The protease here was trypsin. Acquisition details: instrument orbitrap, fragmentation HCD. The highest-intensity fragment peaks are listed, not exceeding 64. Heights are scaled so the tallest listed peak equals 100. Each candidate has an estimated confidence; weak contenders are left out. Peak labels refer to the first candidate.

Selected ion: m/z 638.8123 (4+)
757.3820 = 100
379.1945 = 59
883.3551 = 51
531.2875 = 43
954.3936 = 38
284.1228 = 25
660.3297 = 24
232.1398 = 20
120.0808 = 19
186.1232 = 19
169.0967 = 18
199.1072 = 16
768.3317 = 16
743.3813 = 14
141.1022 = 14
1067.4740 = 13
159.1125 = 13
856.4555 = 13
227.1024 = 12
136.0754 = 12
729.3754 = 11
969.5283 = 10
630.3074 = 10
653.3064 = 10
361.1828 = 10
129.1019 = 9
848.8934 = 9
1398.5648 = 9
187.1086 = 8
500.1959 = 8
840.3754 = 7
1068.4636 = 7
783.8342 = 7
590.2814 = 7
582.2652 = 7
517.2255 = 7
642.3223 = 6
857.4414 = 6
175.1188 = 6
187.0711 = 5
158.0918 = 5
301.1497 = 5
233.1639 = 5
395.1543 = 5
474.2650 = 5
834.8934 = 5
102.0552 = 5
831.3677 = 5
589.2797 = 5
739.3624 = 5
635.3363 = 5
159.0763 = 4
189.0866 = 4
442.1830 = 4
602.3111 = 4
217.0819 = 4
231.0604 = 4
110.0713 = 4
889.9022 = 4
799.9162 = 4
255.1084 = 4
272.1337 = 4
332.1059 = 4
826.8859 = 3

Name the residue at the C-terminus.
It is arginine (R).

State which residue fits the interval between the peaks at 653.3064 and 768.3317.
The peaks are 115.0253 apart, matching aspartate (D) with residue mass 115.0269.

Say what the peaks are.
175.1188 [y1 +R]; 232.1398 [y2 +G]; 361.1828 [y3 +E]; 474.2650 [y4 +I]; 531.2875 [y5 +G]; 660.3297 [y6 +E]; 757.3820 [y7 +P]; 379.1945 [y7 2+]; 856.4555 [y8 +V]; 969.5283 [y9 +L]; 635.3363 [y11 2+ +DK[Carbamidomethyl]]; 743.3813 [y13 2+ +SE]; 799.9162 [y14 2+ +L]; 272.1337 [b2 +DR]; 582.2652 [b4 +YF]; 653.3064 [b5 +A]; 768.3317 [b6 +D]; 883.3551 [b7 +D]; 442.1830 [b7 2+]; 954.3936 [b8 +A]; 1067.4740 [b9 +L]; 1398.5648 [b12 +SED]; 848.8934 [b14 2+ +K[Carbamidomethyl]L]; 158.0918 [y1-NH3]; 642.3223 [y6-H2O]; 739.3624 [y7-H2O]; 255.1084 [b2-NH3]; 783.8342 [b13-NH3 2+]; 840.3754 [b14-NH3 2+]; 889.9022 [b15-NH3 2+]; 159.0763 [internal AD-CO]; 187.0711 [internal AD]; 189.0866 [internal SE-CO]; 199.1072 [internal PE-CO]; 217.0819 [internal SE]; 227.1024 [internal PE]; 231.0604 [internal DD]; 284.1228 [internal PEG]; 301.1497 [internal DK[Carbamidomethyl]]; 332.1059 [internal SED]; 517.2255 [internal SEDK[Carbamidomethyl]]; 102.0552 [immonium E]; 120.0808 [immonium F]; 136.0754 [immonium Y]

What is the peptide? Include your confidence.
- DRYFADDALSEDK[Carbamidomethyl]LVPEGIEGR, 0.85